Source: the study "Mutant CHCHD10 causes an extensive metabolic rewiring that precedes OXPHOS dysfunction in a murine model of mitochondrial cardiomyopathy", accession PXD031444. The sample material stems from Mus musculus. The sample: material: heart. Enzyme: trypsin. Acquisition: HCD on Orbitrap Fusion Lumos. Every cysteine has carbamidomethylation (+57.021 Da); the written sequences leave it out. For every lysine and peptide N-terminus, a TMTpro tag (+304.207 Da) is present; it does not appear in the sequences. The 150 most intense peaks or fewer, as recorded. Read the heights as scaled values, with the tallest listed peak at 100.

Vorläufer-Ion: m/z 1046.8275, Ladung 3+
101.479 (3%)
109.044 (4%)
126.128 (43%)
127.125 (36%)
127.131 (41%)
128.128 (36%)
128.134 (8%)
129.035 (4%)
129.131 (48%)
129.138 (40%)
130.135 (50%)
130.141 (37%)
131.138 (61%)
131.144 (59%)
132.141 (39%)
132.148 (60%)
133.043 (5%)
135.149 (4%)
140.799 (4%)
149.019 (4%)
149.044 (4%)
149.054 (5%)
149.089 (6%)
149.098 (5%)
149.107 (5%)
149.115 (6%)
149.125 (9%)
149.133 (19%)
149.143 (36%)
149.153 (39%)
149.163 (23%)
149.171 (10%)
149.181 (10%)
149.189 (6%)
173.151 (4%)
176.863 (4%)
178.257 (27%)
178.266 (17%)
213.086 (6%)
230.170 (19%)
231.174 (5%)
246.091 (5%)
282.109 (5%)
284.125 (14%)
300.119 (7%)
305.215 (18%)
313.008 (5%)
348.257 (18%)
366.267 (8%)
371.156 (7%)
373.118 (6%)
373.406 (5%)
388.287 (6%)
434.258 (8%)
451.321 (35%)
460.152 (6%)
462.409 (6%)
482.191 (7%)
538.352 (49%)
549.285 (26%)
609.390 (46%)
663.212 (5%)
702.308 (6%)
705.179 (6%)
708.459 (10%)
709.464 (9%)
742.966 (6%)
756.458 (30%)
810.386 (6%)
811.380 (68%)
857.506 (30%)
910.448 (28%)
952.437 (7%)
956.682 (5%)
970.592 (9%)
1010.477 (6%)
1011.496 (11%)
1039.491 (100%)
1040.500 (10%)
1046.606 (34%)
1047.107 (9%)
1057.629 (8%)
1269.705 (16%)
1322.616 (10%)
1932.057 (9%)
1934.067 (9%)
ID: EDFDVEPADSEGNCPDSLTFASK (high, 99%)
PTMs: only the fixed ones; Molecular formula: C122[13C]14H206N28[15N]4O50S; Precursor mass error: -0.8 ppm; Intensity explained: 71%; Species: Mus musculus; Residues the ladder does not order: F3-D4, P7-D9, S10-C14, P15-D16
Fragment assignments: 1039.491 = b6, 811.380 = b4, 131.138 = reporter, 132.148 = reporter, 131.144 = reporter, 130.135 = reporter, 538.352 = y2, 129.131 = reporter, 609.390 = y3, 126.128 = reporter, 127.131 = reporter, 129.138 = reporter, 132.141 = reporter, 130.141 = reporter, 127.125 = reporter, 128.128 = reporter, 451.321 = y1, 756.458 = y4, 857.506 = y5, 910.448 = b5, 549.285 = b2, 305.215 = intact tag, 1269.705 = y9, 284.125 = int(PAD), 1011.496 = a6, 1322.616 = b9, 1040.500 = b6 M+1, 970.592 = y6, 128.134 = reporter, 1057.629 = y7, 434.258 = b1, 371.156 = int(PADS), 300.119 = int(PDS), 373.118 = int(CPD), 460.152 = int(CPDS), 213.086 = int(PD), 133.043 = C(cam) immonium, 282.109 = int(PDS-H2O), 135.149 = reporter